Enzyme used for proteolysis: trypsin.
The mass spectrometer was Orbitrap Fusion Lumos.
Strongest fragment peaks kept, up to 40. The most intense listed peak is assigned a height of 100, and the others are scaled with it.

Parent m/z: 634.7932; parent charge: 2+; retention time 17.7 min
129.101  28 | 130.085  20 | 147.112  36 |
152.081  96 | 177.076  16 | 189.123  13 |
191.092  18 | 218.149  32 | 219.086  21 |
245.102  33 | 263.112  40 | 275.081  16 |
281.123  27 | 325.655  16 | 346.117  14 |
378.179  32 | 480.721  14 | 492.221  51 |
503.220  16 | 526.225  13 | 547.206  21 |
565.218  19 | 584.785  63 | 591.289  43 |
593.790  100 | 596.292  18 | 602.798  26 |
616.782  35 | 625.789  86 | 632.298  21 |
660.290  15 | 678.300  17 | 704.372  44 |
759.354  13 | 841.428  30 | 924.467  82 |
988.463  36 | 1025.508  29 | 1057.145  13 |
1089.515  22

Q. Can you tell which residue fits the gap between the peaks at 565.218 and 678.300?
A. The residue matching the gap of 113.082 is leucine or isoleucine (L/I), residue mass 113.084.

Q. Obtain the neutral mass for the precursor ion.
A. That works out to 1267.572 Da: (m/z − 1.00728) × 2.

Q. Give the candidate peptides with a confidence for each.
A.
#1 [Acetyl]-HTM[Oxidation]HIVNC[Carbamidomethyl]AK	0.85

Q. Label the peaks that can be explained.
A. 129.101: y1-H2O, 130.085: y1-NH3, 147.112: y1, 152.081: a1, 218.149: y2, 263.112: b2-H2O, 275.081: internal NC[Carbamidomethyl], 281.123: b2, 346.117: internal NC[Carbamidomethyl]A, 378.179: y3, 492.221: y4, 526.225: b8^2, 547.206: b4-H2O, 565.218: b4, 591.289: y5, 602.798: parent-CH4SO^2, 625.789: parent-H2O^2, 660.290: b5-H2O, 678.300: b5, 704.372: y6, 759.354: b6-H2O, 841.428: y7, 924.467: y8-CH4SO, 988.463: y8, 1025.508: y9-CH4SO, 1089.515: y9

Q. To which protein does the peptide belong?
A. Probable transaldolase (tal, A5FID4), residues 171 to 180.

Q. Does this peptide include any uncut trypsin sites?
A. No missed cleavages.